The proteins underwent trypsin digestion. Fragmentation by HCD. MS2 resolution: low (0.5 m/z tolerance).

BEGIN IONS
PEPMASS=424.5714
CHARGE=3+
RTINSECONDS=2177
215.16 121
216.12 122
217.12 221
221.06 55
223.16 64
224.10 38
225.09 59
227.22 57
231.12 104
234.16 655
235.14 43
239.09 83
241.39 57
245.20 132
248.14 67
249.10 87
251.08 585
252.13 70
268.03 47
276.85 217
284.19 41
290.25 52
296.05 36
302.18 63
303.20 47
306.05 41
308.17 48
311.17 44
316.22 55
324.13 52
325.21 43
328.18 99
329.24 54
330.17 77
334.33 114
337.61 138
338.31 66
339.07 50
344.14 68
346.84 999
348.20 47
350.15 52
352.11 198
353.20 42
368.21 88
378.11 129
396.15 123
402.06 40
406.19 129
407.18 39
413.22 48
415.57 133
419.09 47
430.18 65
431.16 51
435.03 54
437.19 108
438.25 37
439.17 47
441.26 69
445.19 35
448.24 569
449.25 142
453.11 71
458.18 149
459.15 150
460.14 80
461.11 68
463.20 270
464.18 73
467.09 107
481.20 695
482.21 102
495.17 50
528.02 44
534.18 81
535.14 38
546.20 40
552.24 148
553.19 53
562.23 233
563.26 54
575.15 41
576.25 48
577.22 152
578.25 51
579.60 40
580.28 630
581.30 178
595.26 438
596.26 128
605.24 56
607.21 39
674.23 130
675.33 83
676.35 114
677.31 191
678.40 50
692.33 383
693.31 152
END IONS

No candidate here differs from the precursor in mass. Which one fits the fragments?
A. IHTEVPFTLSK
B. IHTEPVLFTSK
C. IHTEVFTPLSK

Answer A: IHTEVPFTLSK.

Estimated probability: 0.99
Peak annotations: 234.16: y(2), 448.24: y(4), 595.26: y(5), 692.33: y(6), 346.84: y(6)²⁺, 396.15: y(7)²⁺, 251.08: b(2), 352.11: b(3), 481.20: b(4), 580.28: b(5), 677.31: b(6), 216.12: y(2)-H2O, 562.23: b(5)-H2O, 324.13: a(3), 463.20: b(8)²⁺ or b(4)-H2O, 353.20: b(3) 13C, 449.25: y(4) 13C, 482.21: b(4) 13C, 581.30: b(5) 13C, 596.26: y(5) 13C, 678.40: b(6) 13C, 693.31: y(6) 13C